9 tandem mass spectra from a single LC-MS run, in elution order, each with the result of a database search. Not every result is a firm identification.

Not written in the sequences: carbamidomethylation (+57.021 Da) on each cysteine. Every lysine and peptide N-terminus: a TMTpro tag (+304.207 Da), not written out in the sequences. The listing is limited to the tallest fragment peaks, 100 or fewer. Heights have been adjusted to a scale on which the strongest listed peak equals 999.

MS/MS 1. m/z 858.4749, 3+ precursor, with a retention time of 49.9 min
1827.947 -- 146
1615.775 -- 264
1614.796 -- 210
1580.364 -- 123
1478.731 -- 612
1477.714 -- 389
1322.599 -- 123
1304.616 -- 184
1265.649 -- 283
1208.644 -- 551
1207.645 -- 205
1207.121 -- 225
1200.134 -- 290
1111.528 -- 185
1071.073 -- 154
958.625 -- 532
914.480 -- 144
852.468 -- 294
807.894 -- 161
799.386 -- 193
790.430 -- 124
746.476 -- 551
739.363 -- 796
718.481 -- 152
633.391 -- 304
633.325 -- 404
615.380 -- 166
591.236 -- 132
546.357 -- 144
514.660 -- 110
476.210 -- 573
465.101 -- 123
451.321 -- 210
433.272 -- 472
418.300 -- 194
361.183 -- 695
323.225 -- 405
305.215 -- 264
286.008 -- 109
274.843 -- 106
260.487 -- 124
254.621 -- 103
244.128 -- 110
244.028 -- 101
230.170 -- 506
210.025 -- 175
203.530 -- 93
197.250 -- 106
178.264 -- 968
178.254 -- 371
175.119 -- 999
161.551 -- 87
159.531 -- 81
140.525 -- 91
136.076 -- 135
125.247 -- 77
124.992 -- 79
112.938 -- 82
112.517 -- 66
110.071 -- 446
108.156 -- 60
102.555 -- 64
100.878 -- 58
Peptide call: QLSILVHPDKNQDDADR with an M+1 precursor
Chance of being right: 99%
Peaks accounted for: 110.071 [imm. H], 175.119 [y1], 305.215 [intact tag], 361.183 [y3], 433.272 [b1], 476.210 [y4], 546.357 [b2], 591.236 [y5], 615.380 [b3-H2O], 633.325 [y8++], 633.391 [b3], 718.481 [a4], 739.363 [y10++], 746.476 [b4], 799.386 [y11-NH3++], 807.894 [y11++], 852.468 [prec-NH3+++], 958.625 [b6], 1265.649 [y8], 1477.714 [y10]

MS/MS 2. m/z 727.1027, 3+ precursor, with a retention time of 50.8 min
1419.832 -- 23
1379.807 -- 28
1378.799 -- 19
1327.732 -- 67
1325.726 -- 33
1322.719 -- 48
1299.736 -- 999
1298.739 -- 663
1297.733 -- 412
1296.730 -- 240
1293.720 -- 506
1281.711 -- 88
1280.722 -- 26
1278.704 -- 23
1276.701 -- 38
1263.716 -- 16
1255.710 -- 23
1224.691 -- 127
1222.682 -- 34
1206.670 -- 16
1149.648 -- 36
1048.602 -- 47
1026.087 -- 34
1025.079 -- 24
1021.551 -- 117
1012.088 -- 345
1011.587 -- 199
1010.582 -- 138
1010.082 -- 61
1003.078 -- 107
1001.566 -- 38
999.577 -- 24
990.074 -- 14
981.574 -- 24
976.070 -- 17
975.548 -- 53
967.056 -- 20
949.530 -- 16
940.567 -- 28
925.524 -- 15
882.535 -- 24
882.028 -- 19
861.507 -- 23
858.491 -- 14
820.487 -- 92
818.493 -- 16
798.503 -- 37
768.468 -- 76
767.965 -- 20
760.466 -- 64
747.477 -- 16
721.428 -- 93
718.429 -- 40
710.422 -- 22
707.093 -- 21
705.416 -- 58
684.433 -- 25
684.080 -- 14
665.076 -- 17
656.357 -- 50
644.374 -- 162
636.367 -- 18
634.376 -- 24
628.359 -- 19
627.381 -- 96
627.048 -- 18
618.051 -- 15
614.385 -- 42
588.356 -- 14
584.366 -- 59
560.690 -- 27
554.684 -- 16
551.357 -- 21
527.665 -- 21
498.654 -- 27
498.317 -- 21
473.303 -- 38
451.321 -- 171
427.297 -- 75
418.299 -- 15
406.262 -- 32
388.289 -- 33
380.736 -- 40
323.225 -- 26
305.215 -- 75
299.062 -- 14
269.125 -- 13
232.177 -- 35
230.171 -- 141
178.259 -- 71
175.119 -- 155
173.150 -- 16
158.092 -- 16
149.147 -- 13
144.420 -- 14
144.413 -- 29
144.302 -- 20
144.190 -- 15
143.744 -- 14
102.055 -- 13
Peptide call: IRADNKLDINLER with an M+1 precursor
Chance of being right: 45%
Peaks accounted for: 102.055 [imm. E], 158.092 [y1-NH3], 175.119 [y1], 305.215 [intact tag], 323.225 [b3++], 380.736 [b4++], 418.299 [b1], 644.374 [y5], 760.466 [b4], 767.965 [b8++], 768.468 [b8++ isotope]

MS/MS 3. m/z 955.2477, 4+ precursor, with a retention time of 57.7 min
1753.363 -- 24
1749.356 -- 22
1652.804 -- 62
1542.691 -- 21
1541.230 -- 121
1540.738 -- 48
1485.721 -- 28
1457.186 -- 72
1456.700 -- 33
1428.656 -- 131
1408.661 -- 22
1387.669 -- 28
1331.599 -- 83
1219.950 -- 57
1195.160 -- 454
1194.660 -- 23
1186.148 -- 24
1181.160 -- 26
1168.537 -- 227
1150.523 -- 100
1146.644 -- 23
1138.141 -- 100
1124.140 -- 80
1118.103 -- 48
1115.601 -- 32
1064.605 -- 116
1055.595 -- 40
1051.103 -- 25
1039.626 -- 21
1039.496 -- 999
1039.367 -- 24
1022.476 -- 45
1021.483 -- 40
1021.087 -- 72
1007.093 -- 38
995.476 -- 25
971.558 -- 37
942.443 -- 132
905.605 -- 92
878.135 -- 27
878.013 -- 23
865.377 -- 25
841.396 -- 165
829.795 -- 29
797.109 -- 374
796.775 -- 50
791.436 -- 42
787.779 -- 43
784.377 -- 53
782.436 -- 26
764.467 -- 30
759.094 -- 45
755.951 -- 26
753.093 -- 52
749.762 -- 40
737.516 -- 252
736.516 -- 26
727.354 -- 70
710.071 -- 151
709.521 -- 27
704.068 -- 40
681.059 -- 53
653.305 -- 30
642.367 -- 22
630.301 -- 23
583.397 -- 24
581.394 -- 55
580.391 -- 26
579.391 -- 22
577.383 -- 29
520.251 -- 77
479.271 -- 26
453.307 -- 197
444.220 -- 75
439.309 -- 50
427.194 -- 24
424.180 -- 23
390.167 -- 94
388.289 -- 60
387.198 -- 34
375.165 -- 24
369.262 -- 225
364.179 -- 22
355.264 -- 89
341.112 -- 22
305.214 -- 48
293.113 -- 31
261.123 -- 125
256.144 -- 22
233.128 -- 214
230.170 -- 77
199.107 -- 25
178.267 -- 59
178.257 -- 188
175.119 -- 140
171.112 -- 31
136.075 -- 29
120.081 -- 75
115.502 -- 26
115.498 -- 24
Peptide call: KPAPPQGSRPESTVSFNPYEPTGGPWGPDR with an M+1 precursor
Chance of being right: 99%
Peaks accounted for: 120.081 [imm. F], 136.075 [imm. Y], 171.112 [internal PT-CO], 175.119 [y1], 199.107 [internal PT], 233.128 [internal PY-CO], 261.123 [internal PY], 293.113 [internal YE], 305.214 [intact tag], 364.179 [y6++], 369.262 [b1++], 375.165 [internal NPY], 387.198 [y3], 390.167 [internal PYE], 427.194 [y4-NH3], 444.220 [y4], 453.307 [b3++], 520.251 [y10++], 630.301 [y5], 681.059 [b14+++], 709.521 [a1], 710.071 [b15+++], 727.354 [y6], 737.516 [b1], 755.951 [b9-NH3++], 759.094 [b16+++], 764.467 [b9++], 784.377 [y7], 797.109 [b17+++], 841.396 [y8], 905.605 [b3], 942.443 [y9], 971.558 [b13++], 1021.087 [b14++], 1021.483 [y10-H2O], 1022.476 [y10-NH3], 1039.496 [y10], 1055.595 [b15-H2O++], 1064.605 [b15++], 1138.141 [b16++], 1150.523 [y11-H2O], 1168.537 [y11], 1186.148 [b17-H2O++], 1195.160 [b17++], 1331.599 [y12], 1428.656 [y13], 1540.738 [y29++], 1541.230 [y29++ isotope], 1542.691 [y14]

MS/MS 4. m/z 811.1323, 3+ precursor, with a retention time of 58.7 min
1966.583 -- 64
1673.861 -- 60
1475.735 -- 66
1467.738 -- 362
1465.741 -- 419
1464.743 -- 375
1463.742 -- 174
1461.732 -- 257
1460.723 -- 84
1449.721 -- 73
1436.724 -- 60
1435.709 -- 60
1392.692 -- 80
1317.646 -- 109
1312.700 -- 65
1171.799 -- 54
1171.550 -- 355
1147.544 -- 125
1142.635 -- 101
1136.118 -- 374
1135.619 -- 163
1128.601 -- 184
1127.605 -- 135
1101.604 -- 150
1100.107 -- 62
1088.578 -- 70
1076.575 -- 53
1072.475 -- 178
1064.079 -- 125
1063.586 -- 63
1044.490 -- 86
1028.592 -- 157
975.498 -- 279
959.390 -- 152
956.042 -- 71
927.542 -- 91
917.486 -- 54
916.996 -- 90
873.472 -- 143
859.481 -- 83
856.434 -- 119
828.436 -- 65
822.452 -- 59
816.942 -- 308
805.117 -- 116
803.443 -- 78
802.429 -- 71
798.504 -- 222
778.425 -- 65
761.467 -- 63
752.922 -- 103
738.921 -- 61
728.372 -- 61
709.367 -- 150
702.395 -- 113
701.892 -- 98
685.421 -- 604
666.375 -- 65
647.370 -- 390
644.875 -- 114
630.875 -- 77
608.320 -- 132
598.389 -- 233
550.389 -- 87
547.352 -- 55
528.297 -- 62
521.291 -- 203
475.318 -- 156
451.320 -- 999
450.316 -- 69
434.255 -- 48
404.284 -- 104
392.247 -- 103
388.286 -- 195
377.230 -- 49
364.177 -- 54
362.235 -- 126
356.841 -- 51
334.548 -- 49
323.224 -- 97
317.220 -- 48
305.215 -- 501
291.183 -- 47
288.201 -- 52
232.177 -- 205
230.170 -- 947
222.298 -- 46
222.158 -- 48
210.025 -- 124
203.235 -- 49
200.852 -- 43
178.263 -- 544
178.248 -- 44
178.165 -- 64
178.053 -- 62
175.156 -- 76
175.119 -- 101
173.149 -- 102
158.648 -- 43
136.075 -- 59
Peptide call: SESTFKNTEISFK with an M+1 precursor
Chance of being right: 99%
Peaks accounted for: 291.183 [y2-NH3++], 305.215 [intact tag], 392.247 [b1], 451.320 [y1], 521.291 [b2], 598.389 [y2], 608.320 [b3], 644.875 [b6++], 685.421 [y3], 701.892 [b7++], 702.395 [b7++ isotope], 709.367 [b4], 798.504 [y4], 805.117 [prec-NH3+++], 816.942 [b9++], 828.436 [a5], 856.434 [b5], 873.472 [b10++], 916.996 [b11++], 927.542 [y5], 1028.592 [y6], 1142.635 [y7]

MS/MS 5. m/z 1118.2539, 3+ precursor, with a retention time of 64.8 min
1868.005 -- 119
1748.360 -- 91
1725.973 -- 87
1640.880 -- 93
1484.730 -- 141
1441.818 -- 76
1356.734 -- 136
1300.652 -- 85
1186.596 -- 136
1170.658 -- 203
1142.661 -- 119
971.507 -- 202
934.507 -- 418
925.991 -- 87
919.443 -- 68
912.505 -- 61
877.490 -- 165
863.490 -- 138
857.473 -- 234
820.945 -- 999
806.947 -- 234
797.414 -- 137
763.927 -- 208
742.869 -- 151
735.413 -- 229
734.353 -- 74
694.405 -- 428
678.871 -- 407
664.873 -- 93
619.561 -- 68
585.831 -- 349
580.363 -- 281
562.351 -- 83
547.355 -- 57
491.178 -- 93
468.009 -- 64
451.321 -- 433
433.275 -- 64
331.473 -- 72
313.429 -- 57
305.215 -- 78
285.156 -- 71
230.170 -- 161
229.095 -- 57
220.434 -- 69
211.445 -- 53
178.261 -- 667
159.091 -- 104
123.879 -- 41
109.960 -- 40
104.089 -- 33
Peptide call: QRPGQGLEWIGNINPSNGGTNYNEK with an M+1 precursor
Chance of being right: 99%
Peaks accounted for: 159.091 [imm. W], 229.095 [internal NGG], 285.156 [internal IGN], 305.215 [intact tag], 433.275 [b1], 451.321 [y1], 562.351 [y2-H2O], 580.363 [y2], 585.831 [b8++], 678.871 [b9++], 694.405 [y3], 734.353 [y11-NH3++], 735.413 [b10++], 742.869 [y11++], 763.927 [b11++], 820.945 [b12++], 857.473 [y4], 877.490 [b13++], 925.991 [b14-NH3++], 934.507 [b14++], 971.507 [y5], 1142.661 [a8], 1170.658 [b8], 1186.596 [y8], 1300.652 [y9], 1356.734 [b9], 1484.730 [y11], 1640.880 [b12], 1868.005 [b14]

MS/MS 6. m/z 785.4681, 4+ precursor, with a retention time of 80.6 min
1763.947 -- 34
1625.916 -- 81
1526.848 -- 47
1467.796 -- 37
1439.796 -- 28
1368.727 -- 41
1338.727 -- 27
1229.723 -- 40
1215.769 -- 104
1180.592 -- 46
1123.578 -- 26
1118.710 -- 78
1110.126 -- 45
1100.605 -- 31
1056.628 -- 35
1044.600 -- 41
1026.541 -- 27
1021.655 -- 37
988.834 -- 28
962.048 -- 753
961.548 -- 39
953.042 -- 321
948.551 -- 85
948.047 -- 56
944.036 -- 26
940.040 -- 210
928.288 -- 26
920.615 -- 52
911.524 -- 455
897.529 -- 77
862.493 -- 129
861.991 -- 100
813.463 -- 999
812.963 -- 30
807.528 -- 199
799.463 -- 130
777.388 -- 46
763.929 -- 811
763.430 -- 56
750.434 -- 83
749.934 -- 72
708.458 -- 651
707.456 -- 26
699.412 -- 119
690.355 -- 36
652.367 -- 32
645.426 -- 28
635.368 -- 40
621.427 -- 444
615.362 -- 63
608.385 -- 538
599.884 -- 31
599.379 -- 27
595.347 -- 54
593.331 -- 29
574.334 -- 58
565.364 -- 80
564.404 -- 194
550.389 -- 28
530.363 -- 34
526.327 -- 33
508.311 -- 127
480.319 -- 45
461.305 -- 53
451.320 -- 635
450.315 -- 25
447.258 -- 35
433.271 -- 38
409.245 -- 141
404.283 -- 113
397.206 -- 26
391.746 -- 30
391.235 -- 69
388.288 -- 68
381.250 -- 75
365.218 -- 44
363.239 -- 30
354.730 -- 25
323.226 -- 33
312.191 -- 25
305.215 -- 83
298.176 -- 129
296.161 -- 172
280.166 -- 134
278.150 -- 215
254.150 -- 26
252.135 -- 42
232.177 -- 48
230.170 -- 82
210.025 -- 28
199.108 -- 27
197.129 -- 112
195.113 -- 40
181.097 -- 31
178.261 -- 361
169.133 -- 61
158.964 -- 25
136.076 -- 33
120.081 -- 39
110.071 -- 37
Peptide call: VTETARVPAPAEVPVTPPTLVSGLK with an M+1 precursor
Chance of being right: 99%
Peaks accounted for: 169.133 [internal VP-CO], 181.097 [internal TP-H2O], 195.113 [internal PP], 197.129 [internal VP], 199.108 [internal TP], 278.150 [internal TPP-H2O], 280.166 [internal PVT-H2O], 296.161 [internal TPP], 298.176 [internal PVT], 305.215 [intact tag], 312.191 [internal PTL], 354.730 [y4++], 365.218 [internal VPAP], 397.206 [internal PAEV], 404.283 [b1], 409.245 [internal PPTL], 451.320 [y1], 508.311 [internal PPTLV], 564.404 [y2], 593.331 [internal PAEVPV], 595.347 [internal PPTLVS], 599.379 [y9-H2O++], 599.884 [y9-H2O++ isotope], 608.385 [y9++], 615.362 [b9++], 621.427 [y3], 699.412 [b11++], 708.458 [y4], 763.929 [b12++], 807.528 [y5], 813.463 [b13++], 861.991 [b14++], 862.493 [b14++ isotope], 911.524 [b15++], 920.615 [y6], 953.042 [b16-H2O++], 962.048 [b16++], 1021.655 [y7], 1044.600 [b7-NH3], 1118.710 [y8], 1215.769 [y9], 1229.723 [b9], 1526.848 [b12], 1625.916 [b13]

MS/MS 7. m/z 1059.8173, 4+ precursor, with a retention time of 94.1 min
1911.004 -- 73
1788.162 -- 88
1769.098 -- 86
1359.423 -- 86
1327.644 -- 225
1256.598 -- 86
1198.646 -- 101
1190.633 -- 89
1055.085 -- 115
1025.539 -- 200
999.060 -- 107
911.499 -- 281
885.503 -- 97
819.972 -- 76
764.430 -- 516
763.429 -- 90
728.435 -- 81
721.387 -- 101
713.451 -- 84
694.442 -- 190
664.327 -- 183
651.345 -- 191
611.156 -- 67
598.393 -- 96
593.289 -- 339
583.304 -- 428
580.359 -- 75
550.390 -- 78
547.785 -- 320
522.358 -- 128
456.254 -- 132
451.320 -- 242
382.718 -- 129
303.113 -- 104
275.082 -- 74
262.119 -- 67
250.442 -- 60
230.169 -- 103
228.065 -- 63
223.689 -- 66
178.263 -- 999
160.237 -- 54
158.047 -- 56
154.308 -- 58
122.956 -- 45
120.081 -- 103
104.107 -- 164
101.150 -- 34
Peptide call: SCVLFNCAALASQIAAEQNLDNDEGLKTAAK with an M+1 precursor
Chance of being right: 90%
Peaks accounted for: 120.081 [imm. F], 303.113 [internal CAA], 451.320 [y1], 522.358 [y2], 651.345 [b3], 694.442 [y4], 713.451 [y8++], 764.430 [b4], 885.503 [y11++], 911.499 [b5], 999.060 [y13++], 1025.539 [b6], 1198.646 [y17++], 1256.598 [b8], 1327.644 [b9]

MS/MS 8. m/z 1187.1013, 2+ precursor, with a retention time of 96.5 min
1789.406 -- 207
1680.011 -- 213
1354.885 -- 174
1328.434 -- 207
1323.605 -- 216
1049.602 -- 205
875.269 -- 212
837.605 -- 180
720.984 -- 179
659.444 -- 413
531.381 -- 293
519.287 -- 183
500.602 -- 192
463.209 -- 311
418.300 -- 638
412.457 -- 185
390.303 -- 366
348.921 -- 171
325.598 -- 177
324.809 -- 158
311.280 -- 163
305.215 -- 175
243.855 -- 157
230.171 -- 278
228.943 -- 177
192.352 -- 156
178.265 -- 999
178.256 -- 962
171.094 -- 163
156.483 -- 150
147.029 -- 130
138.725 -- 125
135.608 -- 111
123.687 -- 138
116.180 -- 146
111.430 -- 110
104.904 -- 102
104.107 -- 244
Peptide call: LLQFQDLTGIESMEQCR with an M+1 precursor
Chance of being right: 85%
Peaks accounted for: 305.215 [intact tag], 390.303 [a1], 418.300 [b1], 463.209 [y3], 531.381 [b2], 659.444 [b3], 1049.602 [b6], 1323.605 [y11]

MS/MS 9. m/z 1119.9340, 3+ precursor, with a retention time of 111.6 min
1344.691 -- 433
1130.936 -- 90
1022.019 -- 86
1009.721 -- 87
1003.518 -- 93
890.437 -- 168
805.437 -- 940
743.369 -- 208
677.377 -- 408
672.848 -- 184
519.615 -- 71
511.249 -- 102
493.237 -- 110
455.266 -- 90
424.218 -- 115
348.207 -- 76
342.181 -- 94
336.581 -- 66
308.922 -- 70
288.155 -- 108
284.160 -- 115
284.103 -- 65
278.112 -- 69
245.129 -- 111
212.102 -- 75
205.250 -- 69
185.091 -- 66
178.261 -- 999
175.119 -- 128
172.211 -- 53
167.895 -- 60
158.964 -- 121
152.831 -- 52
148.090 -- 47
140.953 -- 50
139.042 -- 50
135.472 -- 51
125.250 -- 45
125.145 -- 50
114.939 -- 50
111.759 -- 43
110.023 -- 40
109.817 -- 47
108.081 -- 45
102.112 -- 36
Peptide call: SGLDQPPTQSLSTPSVLPPFIFPAADVDR with an M+1 precursor
Chance of being right: 90%
Peaks accounted for: 175.119 [y1], 185.091 [internal PS], 245.129 [internal PF], 284.160 [internal PSV], 288.155 [internal SLS], 342.181 [internal PPF], 424.218 [internal QPPT], 455.266 [internal LPPF], 511.249 [internal PPTQS], 672.848 [y12++], 677.377 [b4], 743.369 [y7], 805.437 [b5], 890.437 [y8], 1003.518 [y9], 1344.691 [y12]

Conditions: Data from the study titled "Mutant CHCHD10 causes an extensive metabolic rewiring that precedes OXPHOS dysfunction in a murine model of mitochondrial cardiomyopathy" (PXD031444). The biological source of the sample is Mus musculus. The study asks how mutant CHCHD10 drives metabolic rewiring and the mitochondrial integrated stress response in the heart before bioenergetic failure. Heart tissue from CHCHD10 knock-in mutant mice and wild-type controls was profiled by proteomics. Sample details: material: heart. Enzyme used for proteolysis: trypsin. Recorded with HCD fragmentation (instrument: Orbitrap Fusion Lumos).